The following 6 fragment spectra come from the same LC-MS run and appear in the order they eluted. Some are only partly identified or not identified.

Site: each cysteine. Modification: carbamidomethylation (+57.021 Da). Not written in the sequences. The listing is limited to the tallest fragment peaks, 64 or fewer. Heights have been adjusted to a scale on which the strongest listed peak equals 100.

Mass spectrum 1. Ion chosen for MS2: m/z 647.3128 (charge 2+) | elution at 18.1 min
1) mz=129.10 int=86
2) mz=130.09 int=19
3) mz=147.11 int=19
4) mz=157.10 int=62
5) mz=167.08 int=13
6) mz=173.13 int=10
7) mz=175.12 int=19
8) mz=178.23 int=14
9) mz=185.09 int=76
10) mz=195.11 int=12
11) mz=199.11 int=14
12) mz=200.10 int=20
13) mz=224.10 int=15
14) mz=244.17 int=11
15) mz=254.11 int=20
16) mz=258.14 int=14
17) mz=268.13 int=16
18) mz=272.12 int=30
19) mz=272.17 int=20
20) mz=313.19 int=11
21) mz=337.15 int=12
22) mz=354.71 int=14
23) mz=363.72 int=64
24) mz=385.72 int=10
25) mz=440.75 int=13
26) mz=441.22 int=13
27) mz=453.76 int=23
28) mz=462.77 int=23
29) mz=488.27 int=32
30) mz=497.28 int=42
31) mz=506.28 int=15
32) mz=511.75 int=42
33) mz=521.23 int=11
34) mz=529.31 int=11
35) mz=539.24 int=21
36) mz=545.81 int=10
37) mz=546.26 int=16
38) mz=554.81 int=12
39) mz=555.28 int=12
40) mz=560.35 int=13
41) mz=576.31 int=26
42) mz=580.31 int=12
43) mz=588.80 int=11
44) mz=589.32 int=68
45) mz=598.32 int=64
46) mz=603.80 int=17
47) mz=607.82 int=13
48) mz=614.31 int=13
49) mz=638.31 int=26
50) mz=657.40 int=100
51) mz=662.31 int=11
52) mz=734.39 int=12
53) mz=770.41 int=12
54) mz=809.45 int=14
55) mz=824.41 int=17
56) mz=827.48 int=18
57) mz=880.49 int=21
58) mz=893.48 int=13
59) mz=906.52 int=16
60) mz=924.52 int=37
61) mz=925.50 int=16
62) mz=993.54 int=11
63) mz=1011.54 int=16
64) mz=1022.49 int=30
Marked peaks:
147.11	y(1)
560.35	y(5)
657.40	y(6)
824.41	y(7)
1022.49	y(9)
511.75	y(9)^2+
555.28	y(10)^2+
603.80	y(11)^2+
185.09	b(2)
272.12	b(3)
129.10	y(1)-18
130.09	y(1)-17
363.72	y(7)-98^2+
827.48	y(8)-98
924.52	y(9)-98
462.77	y(9)-98^2+
1011.54	y(10)-98
506.28	y(10)-98^2+
546.26	y(10)-18^2+
554.81	y(11)-98^2+
167.08	b(2)-18
254.11	b(3)-18
539.24	b(6)-98
157.10	a(2)
598.32	parent-98^2+
638.31	parent-18^2+
199.11	int(PT)
258.14	int(GSL)
Proposed sequence: SPSPTS[Phospho]PGSLRK
Estimated probability: 0.98

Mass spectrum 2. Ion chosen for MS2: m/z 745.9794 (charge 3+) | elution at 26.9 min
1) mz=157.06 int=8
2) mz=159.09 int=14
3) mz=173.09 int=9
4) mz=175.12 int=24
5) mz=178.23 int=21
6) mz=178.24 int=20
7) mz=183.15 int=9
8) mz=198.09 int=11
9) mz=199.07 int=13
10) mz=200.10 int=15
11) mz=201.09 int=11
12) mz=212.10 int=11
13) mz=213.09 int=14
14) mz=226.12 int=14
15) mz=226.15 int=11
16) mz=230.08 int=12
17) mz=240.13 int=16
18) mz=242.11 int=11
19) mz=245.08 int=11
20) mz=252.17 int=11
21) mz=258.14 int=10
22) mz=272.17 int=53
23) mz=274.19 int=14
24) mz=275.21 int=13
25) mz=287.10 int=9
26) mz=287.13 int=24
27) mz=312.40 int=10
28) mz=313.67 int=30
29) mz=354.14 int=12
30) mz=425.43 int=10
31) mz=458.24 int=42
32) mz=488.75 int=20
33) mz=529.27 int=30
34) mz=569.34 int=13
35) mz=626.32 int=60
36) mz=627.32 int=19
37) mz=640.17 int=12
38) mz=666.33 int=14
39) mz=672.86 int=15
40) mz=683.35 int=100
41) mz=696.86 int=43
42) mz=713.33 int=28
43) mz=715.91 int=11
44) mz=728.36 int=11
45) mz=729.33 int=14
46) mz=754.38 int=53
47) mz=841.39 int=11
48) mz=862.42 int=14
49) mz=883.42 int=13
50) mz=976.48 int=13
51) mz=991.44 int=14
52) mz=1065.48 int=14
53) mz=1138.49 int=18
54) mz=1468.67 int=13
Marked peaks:
175.12	y(1)
272.17	y(2)
458.24	y(4)
529.27	y(5)
626.32	y(6)
313.67	y(6)^2+
683.35	y(7)
754.38	y(8)
883.42	y(9)
200.10	b(3)
287.13	b(4)
173.09	int(AE-28)
201.09	int(AE)
226.12	int(AGP)
242.11	int(SGP)
Proposed sequence: GAASGPSAAEEAGS[Phospho]EEAGPAGEPR selected as M+1
Estimated probability: 0.70
Alternative assignments: GAASGPS[Phospho]AAEEAGSEEAGPAGEPR selected as M+1 (confidence 0.20)

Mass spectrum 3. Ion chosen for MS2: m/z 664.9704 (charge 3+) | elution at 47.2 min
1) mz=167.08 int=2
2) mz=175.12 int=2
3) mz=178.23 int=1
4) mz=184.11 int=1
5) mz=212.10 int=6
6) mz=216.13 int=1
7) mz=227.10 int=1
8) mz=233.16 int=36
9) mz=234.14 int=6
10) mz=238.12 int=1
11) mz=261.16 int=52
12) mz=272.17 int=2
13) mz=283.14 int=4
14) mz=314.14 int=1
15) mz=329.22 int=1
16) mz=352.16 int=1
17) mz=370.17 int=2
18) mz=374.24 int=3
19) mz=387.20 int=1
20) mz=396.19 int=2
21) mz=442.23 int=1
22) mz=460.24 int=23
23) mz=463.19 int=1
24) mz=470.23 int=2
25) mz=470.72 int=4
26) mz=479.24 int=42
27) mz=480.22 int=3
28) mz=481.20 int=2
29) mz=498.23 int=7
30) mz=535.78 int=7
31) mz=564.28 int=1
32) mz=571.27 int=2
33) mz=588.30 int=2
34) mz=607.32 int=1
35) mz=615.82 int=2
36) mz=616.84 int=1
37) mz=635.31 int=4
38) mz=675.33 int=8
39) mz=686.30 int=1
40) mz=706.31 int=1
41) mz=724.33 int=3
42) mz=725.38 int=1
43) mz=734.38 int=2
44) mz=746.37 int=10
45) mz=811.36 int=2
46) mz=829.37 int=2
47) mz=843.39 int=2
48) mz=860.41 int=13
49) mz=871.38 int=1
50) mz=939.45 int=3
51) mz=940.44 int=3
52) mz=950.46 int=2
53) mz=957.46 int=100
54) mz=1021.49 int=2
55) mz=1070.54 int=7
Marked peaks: none made
Proposed sequence: unassigned

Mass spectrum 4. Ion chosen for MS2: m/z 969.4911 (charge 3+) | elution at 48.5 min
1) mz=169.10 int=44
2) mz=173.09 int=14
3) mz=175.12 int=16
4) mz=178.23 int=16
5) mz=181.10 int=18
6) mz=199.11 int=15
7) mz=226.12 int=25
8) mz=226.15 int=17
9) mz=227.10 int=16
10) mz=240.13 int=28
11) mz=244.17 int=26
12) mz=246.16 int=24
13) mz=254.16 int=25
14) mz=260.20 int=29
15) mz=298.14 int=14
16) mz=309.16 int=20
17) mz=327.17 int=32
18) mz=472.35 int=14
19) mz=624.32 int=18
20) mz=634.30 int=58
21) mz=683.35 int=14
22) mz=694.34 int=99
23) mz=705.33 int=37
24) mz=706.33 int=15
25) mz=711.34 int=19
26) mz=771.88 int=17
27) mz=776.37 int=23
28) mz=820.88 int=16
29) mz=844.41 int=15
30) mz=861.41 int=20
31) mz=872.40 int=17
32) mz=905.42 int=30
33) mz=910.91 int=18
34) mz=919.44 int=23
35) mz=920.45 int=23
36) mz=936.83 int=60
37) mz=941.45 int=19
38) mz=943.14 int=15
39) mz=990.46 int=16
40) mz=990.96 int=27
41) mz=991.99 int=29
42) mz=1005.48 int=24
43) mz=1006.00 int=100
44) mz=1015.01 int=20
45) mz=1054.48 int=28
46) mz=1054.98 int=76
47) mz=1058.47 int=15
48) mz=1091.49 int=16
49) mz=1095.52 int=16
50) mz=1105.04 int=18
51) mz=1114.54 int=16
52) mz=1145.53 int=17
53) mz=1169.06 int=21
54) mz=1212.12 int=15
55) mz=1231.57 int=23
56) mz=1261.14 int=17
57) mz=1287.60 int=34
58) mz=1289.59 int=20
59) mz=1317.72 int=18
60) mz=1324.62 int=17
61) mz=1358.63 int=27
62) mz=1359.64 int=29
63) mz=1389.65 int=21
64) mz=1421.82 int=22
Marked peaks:
260.20	y(2)
472.35	y(4)
254.16	b(2)
711.34	b(7)
1091.49	b(11)
624.32	b(12)^2+
990.46	b(20)^2+
1054.48	b(21)^2+
694.34	b(14)-98^2+
910.91	b(18)-17^2+
941.45	b(20)-98^2+
1005.48	b(21)-98^2+
226.12	int(GAP)
298.14	int(PEA)
309.16	int(QPT-18)
327.17	int(QPT)
990.96	b(20)^2+ iso1
1054.98	b(21)^2+ iso1
Proposed sequence: RPEAEGAPGPERAS[Phospho]PGPTAAQPTQLVLK selected as M+1
Estimated probability: 0.70
Alternative assignments: RPEAEGAPGPERAS[Phospho]PGPTAAQPTQ[Deamidated]LVLK (confidence 0.05)

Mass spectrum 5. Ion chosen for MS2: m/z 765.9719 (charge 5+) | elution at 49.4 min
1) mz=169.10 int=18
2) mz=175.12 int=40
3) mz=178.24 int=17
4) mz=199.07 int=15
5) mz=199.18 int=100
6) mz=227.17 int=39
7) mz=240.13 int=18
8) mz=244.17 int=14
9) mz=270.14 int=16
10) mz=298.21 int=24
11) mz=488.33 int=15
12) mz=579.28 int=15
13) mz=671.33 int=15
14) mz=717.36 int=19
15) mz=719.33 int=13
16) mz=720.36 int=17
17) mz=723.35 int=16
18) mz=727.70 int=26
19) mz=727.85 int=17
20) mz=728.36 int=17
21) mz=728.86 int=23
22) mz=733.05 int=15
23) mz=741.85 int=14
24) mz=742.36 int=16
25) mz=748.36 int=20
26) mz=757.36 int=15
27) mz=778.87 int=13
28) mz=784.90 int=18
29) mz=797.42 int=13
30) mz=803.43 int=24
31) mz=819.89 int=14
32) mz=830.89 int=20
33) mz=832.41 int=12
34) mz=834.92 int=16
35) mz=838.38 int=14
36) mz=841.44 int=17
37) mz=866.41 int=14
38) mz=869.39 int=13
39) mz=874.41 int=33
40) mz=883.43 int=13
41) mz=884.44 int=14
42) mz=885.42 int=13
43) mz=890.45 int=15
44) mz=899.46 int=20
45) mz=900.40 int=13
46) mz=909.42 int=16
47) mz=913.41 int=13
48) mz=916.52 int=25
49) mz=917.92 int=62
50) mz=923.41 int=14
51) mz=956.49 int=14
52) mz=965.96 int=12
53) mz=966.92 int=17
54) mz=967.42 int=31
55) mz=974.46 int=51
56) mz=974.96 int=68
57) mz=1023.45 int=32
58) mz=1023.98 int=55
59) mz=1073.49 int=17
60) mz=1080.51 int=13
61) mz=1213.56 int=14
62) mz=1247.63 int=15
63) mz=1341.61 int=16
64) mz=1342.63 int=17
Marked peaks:
175.12	y(1)
488.33	y(4)
803.43	y(7)
916.52	y(8)
1247.63	y(11)
923.41	y(16)^2+
966.92	y(17)^2+
1023.45	y(18)^2+
227.17	b(2)
298.21	b(3)
720.36	b(15)^2+
723.35	y(13)-98^2+
830.89	y(15)-98^2+
874.41	y(16)-98^2+
917.92	y(17)-98^2+
974.46	y(18)-98^2+
1213.56	y(22)-17^2+
832.41	b(17)-17^2+
199.18	a(2)
967.42	y(17)^2+ iso1
974.96	y(18)-98^2+ iso1
Proposed sequence: LIAASSRPNQAGSEGQLVLSSSQS[Phospho]EESDLGEEGKKR selected as M+1
Estimated probability: 0.45
Alternative assignments: LIAASSRPNQAGSEGQLVLSSSQSEES[Phospho]DLGEEGKKR selected as M+1 (confidence 0.25); LIAASSRPNQAGSEGQLVLSSS[Phospho]QSEESDLGEEGKKR selected as M+1 (confidence 0.15)

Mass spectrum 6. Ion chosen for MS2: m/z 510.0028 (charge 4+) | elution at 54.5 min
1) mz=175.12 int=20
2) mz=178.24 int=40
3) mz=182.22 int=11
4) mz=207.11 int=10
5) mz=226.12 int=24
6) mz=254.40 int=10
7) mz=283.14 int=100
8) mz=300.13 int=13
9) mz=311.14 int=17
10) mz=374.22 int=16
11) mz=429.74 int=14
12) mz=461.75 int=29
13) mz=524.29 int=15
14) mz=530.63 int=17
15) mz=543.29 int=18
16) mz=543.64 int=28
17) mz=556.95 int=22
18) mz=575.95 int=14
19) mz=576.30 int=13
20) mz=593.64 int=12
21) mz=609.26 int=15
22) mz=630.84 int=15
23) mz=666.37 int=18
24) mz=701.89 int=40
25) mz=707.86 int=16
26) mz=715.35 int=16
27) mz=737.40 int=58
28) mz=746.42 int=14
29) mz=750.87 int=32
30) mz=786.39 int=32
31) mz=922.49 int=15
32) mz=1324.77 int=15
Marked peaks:
175.12	y(1)
374.22	y(3)
922.49	y(8)
461.75	y(8)^2+
715.35	y(12)^2+
750.87	y(13)^2+
786.39	y(14)^2+
556.95	y(15)^3+
575.95	y(16)^3+
311.14	b(2)
630.84	y(11)-98^2+
666.37	y(12)-98^2+
701.89	y(13)-98^2+
737.40	y(14)-98^2+
283.14	a(2)
226.12	int(GPA)
Proposed sequence: YFGPAAALRS[Phospho]PLSNHAQR selected as M+1
Estimated probability: 0.95

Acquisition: Biological source: Mus musculus. The sample: strain: C57; material: sensorimotor cortex homogenate; treatment: alpha-synuclein preformed fibrils; time: 3 months post-injection; extract: phosphopeptide enrichment (PolyMAC). Proteins were cut into peptides with trypsin. Acquisition details: instrument Orbitrap Fusion Lumos, fragmentation HCD.